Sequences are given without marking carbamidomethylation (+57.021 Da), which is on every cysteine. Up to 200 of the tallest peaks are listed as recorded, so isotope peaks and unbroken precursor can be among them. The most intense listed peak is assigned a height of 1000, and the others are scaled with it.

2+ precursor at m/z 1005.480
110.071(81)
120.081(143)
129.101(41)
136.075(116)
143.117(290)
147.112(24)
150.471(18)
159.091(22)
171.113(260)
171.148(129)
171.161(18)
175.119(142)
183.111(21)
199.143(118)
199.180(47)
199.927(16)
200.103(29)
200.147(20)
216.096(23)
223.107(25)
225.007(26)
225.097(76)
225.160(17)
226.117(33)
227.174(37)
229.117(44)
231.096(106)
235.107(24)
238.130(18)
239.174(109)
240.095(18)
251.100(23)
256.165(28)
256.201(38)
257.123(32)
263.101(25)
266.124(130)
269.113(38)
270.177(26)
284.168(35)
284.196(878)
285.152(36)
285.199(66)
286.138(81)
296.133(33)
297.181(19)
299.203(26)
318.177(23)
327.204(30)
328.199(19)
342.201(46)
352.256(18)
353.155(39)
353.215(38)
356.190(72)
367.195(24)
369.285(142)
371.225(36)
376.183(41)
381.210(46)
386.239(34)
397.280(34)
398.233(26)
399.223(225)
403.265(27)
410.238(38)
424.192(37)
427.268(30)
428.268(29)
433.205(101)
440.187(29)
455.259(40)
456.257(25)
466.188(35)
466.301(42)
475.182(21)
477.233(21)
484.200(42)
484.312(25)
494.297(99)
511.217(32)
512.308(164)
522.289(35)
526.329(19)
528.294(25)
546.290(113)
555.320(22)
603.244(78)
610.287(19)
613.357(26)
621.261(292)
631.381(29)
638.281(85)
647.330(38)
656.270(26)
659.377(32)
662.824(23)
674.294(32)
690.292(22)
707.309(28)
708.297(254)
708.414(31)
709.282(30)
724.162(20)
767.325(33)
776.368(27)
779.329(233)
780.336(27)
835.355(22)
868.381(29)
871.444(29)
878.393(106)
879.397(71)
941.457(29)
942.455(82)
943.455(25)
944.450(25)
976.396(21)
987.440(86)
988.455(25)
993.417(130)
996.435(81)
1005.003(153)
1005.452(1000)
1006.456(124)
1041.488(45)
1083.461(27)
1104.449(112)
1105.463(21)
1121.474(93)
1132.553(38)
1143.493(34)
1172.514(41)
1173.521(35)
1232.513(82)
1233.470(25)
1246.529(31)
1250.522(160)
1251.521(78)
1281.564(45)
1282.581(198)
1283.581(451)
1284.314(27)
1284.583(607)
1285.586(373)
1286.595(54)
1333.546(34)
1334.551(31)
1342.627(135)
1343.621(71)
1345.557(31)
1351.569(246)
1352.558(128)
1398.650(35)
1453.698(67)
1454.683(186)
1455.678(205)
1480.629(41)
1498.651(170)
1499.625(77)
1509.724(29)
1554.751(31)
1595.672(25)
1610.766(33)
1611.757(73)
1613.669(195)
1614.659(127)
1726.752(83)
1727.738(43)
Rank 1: LGILDFTEQDVASHQSYS
Conf.: 99%
Modifications: none | Theoretical neutral mass: 2008.9378 Da | Intensity explained: 47% | Cleavages seen: 14 of 17 | Source protein: Hematopoietic progenitor cell antigen CD34 (CD34, P28906) | Taxon: Homo sapiens
Interpreted peaks:
284.196: b3
621.261: y5
143.117: a2
171.113: b2
708.297: y6
1351.569: y12
779.329: y7
399.223: GILD internal
1613.669: y14
1498.651: y13
512.308: b5
1250.522: y11
120.081: immonium F
369.285: a4
993.417: y9
266.124: HQ internal
1614.659: y14 isotope
136.075: immonium Y
1104.449: y10-NH3
878.393: y8
231.096: TE internal
494.297: b5-H2O
1121.474: y10
1726.752: y15
1232.513: y11-H2O
110.071: immonium H
286.138: DVA internal
603.244: y5-H2O
1251.521: y11 isotope
225.097: SH internal
879.397: y8 isotope
285.199: b3 isotope
199.180: IL-CO internal
342.201: ILD internal
229.117: LD internal
484.200: y4
376.183: LDF internal
1480.629: y13-H2O
353.155: SHQ internal
269.113: y2
256.201: a3
1132.553: b10
424.192: ASHQ internal
227.174: IL internal
466.188: y4-H2O
397.280: b4
1333.546: y12-H2O
296.133: ASH internal
659.377: b6
1334.551: y12-H2O isotope
1509.724: b14-NH3
440.187: SHQS internal
871.444: b8-H2O
631.381: a6
780.336: y7 isotope
484.312: a5
263.101: DF internal
944.450: b17-NH3++
1595.672: y14-H2O
235.107: DF-CO internal
251.100: y2-H2O
216.096: QS internal
690.292: y6-H2O
1105.463: y10-NH3 isotope
477.233: LDFT internal
976.396: y9-NH3
238.130: HQ-CO internal

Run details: Sample species: Homo sapiens. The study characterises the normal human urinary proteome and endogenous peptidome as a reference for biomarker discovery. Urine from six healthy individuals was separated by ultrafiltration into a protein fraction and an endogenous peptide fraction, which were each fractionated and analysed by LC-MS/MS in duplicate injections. Conditions of this sample: material: urine; clinical group: healthy; extract: protein fraction (ultrafiltration retentate, digested); fraction: fraction 3-5; method: LC-MS/MS, Q Exactive. Fragmentation | HCD.